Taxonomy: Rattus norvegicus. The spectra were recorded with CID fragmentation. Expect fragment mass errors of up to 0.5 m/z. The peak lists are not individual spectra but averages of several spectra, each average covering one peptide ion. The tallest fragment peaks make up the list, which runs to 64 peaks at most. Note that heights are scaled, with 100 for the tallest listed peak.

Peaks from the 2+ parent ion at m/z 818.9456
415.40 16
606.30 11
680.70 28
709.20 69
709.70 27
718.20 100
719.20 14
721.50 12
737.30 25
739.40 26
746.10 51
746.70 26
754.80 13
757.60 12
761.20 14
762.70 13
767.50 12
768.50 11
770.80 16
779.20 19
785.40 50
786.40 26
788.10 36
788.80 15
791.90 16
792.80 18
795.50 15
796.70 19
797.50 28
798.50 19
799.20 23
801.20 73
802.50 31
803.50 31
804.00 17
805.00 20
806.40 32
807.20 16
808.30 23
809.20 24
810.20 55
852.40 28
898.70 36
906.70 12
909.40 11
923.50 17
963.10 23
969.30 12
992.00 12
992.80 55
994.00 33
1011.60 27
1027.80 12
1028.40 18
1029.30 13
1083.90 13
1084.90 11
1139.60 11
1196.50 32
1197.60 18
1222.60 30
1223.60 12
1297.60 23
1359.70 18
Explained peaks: 718.20 [y13++] | 810.20 [precursor-H2O++] | 746.10 [b14++] | 785.40 [y7+] | 1196.50 [y11+] | 1222.60 [b12+] | 852.40 [b8+] | 1011.60 [y9+] | 739.40 [b7+] | 786.40 [y7+ iso1] | 1297.60 [y12+] | 1359.70 [b13+] | 1197.60 [y11+ iso1] | 1223.60 [b12+ iso1] | 909.40 [b9+] | 1139.60 [y10+]
Sequence: TTHTGQILGSLIHMK
Confidence in the match: 0.99
Modified residues: none
Share of listed intensity explained: 33%
Cleavages seen: 11 of 14
Residues whose order the peaks leave open: S10-I12